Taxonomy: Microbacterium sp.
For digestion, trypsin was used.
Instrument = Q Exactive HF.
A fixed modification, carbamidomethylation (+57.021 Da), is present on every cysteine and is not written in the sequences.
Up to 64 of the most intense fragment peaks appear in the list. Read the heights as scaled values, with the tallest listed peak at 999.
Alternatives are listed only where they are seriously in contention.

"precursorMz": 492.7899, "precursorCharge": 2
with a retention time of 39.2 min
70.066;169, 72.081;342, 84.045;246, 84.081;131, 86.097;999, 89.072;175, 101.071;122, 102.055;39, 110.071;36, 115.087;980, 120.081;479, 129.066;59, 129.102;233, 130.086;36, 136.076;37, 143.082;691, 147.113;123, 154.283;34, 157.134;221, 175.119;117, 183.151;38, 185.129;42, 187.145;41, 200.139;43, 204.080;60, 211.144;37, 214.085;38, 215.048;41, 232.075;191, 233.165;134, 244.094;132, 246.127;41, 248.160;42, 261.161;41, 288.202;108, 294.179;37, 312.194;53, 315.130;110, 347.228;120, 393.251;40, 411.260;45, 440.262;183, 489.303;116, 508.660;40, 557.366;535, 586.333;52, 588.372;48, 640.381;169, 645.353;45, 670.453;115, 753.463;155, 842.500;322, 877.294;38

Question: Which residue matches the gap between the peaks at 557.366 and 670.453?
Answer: The spacing comes out at 113.087. That corresponds to leucine or isoleucine (L/I), residue mass 113.084.

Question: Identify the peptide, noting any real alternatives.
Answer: AAGDIPLTVK (99%)

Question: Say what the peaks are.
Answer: [(70.07, "immonium P"), (72.08, "immonium V"), (84.08, "immonium K-NH3"), (86.10, "immonium L/I"), (101.07, "internal-AG-CO"), (115.09, "a2"), (129.07, "internal-AG"), (129.10, "y1-H2O"), (130.09, "y1-NH3"), (143.08, "b2"), (147.11, "y1"), (183.15, "internal-IP-CO"), (211.14, "internal-IP"), (244.09, "internal-AGD"), (294.18, "internal-PLT-H2O"), (312.19, "internal-PLT"), (315.13, "b4"), (347.23, "y3"), (411.26, "internal-PLTV"), (557.37, "y5"), (670.45, "y6"), (842.50, "y8")]

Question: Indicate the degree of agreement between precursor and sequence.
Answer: The error is +0.1 ppm relative to the theoretical m/z of 492.7898.

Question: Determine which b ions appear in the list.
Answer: b2 and b4.

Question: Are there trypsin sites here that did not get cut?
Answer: Missed sites: 0.